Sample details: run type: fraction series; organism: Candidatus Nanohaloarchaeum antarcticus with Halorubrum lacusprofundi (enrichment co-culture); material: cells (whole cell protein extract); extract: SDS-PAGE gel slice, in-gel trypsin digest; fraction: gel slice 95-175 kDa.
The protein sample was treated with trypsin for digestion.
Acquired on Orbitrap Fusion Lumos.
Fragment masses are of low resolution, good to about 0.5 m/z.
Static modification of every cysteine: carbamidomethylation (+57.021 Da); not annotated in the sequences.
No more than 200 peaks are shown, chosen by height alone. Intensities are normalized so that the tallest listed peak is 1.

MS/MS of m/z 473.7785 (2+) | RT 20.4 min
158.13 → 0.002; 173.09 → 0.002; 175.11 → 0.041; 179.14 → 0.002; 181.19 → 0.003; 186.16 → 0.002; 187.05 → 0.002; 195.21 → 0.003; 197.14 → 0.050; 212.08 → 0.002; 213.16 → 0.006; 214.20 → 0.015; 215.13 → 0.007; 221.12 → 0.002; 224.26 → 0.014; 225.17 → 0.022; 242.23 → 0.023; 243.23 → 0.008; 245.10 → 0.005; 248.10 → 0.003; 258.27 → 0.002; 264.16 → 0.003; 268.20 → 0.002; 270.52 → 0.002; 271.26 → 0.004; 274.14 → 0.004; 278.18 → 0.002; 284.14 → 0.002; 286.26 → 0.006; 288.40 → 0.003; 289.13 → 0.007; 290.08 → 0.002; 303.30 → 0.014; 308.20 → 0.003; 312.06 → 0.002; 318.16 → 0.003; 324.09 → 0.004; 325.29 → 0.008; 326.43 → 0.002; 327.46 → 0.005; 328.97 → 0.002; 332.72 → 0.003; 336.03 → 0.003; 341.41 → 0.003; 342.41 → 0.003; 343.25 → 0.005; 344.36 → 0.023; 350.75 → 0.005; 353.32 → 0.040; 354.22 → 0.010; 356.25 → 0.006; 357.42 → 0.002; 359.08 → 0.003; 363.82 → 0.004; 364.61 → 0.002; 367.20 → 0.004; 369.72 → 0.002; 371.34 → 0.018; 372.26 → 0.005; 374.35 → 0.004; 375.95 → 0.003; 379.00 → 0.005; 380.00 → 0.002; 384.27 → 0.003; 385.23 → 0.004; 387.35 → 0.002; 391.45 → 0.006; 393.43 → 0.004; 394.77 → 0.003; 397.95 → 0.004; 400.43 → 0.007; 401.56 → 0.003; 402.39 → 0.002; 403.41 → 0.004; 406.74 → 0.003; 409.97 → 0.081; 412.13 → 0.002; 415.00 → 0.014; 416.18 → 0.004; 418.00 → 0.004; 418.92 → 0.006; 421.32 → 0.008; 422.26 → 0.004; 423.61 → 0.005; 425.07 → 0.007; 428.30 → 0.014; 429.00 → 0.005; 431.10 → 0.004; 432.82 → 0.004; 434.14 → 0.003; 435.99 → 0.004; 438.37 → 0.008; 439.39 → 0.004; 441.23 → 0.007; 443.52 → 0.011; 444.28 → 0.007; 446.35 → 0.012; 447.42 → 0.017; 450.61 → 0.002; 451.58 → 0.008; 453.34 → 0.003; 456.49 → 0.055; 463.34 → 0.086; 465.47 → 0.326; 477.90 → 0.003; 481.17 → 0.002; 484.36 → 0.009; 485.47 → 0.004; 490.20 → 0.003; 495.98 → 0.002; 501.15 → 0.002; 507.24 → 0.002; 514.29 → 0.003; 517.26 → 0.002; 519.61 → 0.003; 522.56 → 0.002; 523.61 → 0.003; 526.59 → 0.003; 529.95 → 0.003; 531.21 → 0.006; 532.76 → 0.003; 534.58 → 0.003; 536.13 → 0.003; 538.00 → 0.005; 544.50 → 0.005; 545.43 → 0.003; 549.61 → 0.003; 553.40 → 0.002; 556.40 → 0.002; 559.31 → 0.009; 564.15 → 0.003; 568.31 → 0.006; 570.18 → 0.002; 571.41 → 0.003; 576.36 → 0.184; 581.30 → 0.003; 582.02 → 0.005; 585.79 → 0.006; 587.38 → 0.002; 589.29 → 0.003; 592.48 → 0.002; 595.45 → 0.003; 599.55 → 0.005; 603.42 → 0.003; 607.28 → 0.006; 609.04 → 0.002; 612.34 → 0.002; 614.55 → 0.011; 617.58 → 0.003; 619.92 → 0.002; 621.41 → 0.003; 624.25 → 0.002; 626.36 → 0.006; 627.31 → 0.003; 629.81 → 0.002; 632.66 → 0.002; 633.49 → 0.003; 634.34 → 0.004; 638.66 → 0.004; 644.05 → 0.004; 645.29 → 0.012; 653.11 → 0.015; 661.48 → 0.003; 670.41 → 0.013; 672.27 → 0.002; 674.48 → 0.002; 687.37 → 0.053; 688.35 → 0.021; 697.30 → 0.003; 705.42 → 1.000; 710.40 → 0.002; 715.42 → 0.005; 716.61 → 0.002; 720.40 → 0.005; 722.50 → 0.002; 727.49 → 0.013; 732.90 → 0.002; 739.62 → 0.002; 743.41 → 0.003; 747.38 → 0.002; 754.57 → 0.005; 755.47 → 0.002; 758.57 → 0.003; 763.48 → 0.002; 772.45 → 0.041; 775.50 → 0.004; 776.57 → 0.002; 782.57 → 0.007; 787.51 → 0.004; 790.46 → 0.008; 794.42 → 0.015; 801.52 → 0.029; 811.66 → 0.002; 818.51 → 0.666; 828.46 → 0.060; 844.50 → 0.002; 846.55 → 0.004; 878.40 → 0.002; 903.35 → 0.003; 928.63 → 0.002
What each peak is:
| m/z | ion |
|---|---|
| 175.11 | y1+ |
| 225.17 | b2-NH3+ |
| 242.23 | b2+ |
| 344.36 | y5-H2O++ |
| 409.97 | y6++ |
| 456.49 | a4+ |
| 463.34 | y3+ |
| 576.36 | y4+ |
| 687.37 | y5-H2O+ |
| 705.42 | y5+ |
| 772.45 | b6+ |
| 801.52 | y6-NH3+ |
| 818.51 | y6+ |
Peptide: KIEICKR, 0.99
Formula: C40H75N13O11S; Precursor error: -0.6 ppm; Explained intensity: 64%; Bond coverage: 5 of 6; Precursor neutral mass: 945.542 Da